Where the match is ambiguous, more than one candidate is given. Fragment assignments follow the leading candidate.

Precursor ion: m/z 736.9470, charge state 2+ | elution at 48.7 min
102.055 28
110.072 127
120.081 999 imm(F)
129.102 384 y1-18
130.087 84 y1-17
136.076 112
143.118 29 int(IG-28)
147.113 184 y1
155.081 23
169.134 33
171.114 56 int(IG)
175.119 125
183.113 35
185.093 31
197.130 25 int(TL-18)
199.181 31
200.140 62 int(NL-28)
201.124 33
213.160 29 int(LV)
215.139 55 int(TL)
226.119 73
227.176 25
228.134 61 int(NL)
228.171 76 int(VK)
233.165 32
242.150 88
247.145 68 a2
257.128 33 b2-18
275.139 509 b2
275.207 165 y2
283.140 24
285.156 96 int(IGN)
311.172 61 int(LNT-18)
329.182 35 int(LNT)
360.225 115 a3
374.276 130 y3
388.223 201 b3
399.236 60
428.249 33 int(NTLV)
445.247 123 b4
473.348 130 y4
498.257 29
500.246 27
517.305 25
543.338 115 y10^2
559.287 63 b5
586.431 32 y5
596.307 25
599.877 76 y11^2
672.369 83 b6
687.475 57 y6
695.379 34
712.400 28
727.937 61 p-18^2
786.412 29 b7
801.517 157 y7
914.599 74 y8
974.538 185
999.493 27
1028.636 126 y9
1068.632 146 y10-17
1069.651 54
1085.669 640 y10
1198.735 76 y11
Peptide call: (+27.99)-VFIGNLNTLVVKK, 90%
PTMs: formylation on the N-terminus; Chemical formula: C69H117N17O18; Cleavages seen: 11 of 12; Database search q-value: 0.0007; Species: Mus musculus; Observed mass: 1471.879 Da; Order not fixed by the main ion series: V1-F2

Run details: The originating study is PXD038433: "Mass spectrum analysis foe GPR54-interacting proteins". Taxonomy: Mus musculus. Sample details: strain: RAW264.7; material: macrophage cell line whole-cell lysate; time: 20 minutes; extract: anti-Gpr54 immunoprecipitation, on-bead tryptic digest. The enzyme used for digestion was trypsin. Spectra from Q Exactive, fragmentation method HCD.